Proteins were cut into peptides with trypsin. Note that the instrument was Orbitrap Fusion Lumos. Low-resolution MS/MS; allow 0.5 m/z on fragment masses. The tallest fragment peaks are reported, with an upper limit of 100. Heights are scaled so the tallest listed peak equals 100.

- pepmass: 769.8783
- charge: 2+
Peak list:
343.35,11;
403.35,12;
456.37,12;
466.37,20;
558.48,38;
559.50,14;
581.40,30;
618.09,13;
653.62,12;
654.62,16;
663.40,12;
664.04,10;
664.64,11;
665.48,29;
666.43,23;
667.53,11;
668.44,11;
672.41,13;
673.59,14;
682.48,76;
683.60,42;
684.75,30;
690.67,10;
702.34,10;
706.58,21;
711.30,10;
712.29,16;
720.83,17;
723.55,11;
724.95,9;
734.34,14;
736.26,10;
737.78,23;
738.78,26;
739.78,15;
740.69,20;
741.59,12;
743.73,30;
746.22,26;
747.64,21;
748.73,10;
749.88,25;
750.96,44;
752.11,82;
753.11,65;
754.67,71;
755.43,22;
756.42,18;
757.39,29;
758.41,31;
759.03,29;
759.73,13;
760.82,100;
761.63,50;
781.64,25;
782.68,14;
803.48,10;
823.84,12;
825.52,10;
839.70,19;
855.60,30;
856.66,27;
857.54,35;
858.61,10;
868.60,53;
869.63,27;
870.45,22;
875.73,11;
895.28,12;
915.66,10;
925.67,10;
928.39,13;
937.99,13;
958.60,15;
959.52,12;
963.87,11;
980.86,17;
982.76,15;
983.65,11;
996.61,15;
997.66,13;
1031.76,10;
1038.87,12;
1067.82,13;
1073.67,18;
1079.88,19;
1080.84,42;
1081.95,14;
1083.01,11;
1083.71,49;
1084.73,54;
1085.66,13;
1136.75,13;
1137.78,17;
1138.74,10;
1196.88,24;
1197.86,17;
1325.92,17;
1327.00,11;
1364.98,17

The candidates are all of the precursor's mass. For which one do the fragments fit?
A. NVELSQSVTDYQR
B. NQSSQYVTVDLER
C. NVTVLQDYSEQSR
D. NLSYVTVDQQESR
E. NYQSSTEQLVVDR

(A)
Matching the b and y ions to the spectrum gives 17 for A, 1 for B, 3 for C, 1 for D and 4 for E.

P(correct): 99%
Peak assignments: y3+ = 466.37, y4+ = 581.40, y5+ = 682.48, y6+ = 781.64, y7+ = 868.60, y8+ = 996.61, y9+ = 1083.71, b3+ = 343.35, b4+ = 456.37, b7+ = 758.41, b8+ = 857.54, b9+ = 958.60, b10+ = 1073.67, parent-H2O++ = 760.82, y5+ iso1 = 683.60, y6+ iso1 = 782.68, b8+ iso1 = 858.61, y7+ iso1 = 869.63